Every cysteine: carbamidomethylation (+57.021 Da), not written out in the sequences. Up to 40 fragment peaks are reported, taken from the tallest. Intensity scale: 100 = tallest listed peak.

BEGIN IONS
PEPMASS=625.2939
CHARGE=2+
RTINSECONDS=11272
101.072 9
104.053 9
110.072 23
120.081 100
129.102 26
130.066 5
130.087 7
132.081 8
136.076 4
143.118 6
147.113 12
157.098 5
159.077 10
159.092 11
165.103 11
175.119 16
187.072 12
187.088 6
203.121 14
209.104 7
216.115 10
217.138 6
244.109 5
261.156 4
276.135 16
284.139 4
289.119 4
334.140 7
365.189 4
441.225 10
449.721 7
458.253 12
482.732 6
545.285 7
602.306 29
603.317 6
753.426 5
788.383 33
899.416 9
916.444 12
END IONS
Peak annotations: 175.119 [y1 +R] | 458.253 [y3 +PW] | 545.285 [y4 +S] | 602.306 [y5 +G] | 788.383 [y6 +W] | 916.444 [y7 +Q] | 187.072 [b2 +DA] | 334.140 [b3 +F] | 441.225 [y3-NH3] | 899.416 [y7-NH3] | 449.721 [y7-H2O(2+)] | 159.077 [a2] | 216.115 [int WG-CO] | 244.109 [int WG] | 276.135 [int FQ] | 284.139 [int PW] | 101.072 [Q immonium] | 120.081 [F immonium] | 159.092 [W immonium]
Likeliest peptide: DAFQWGSPWR
Match confidence: secure
PTMs: none; Theoretical neutral mass: 1248.5676 Da; Error: +4.5 ppm; Bond coverage: 7 of 9; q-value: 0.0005; Organism: Felis catus; Order not shown by the fragments: D1-A2, P8-W9

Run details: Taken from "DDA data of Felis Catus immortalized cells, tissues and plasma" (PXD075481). Organism(s): Felis catus. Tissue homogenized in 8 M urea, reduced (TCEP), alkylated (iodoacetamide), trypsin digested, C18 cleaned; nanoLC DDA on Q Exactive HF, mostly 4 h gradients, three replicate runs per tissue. The sample: material: brain tissue; health: healthy. The digesting enzyme was trypsin. Mass spectrometer Q Exactive HF, fragmentation HCD.